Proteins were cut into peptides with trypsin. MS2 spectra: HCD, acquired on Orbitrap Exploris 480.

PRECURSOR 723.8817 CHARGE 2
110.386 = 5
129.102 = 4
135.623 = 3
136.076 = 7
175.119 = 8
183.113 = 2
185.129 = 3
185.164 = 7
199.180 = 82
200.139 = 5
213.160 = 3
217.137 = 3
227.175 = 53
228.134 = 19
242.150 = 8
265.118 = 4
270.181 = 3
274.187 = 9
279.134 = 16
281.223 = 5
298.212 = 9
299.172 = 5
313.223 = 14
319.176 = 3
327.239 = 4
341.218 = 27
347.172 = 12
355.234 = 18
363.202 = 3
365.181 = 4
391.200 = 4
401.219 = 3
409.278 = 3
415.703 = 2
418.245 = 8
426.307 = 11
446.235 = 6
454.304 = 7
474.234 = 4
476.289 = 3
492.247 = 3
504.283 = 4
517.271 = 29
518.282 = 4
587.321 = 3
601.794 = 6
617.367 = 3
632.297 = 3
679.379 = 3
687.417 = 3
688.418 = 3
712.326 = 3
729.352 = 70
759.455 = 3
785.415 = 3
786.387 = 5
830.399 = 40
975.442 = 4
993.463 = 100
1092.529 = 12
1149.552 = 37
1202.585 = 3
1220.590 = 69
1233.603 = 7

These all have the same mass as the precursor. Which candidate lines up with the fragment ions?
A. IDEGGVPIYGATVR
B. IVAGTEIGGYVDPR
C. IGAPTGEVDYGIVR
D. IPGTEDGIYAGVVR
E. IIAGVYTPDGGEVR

Option E. Matched b and y ions: 2 for A, 3 for B, 3 for C, 2 for D and 17 for E.

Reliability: very strong
Fragment ions:
m/z 136.076: Imm-Y
m/z 175.119: y1
m/z 185.129: internal-IA
m/z 199.180: a2
m/z 227.175: b2
m/z 228.134: internal-AGV
m/z 242.150: internal-IAG
m/z 265.118: internal-YT
m/z 274.187: y2
m/z 298.212: b3
m/z 327.239: a4
m/z 341.218: internal-IAGV
m/z 355.234: b4
m/z 365.181: y7²⁺
m/z 391.200: internal-AGVY
m/z 415.703: y8²⁺
m/z 426.307: a5
m/z 454.304: b5
m/z 517.271: y5
m/z 601.794: y12-H2O²⁺
m/z 617.367: b6
m/z 632.297: y6
m/z 712.326: y7-NH3
m/z 729.352: y7
m/z 830.399: y8
m/z 993.463: y9
m/z 1092.529: y10
m/z 1149.552: y11
m/z 1202.585: y12-H2O
m/z 1220.590: y12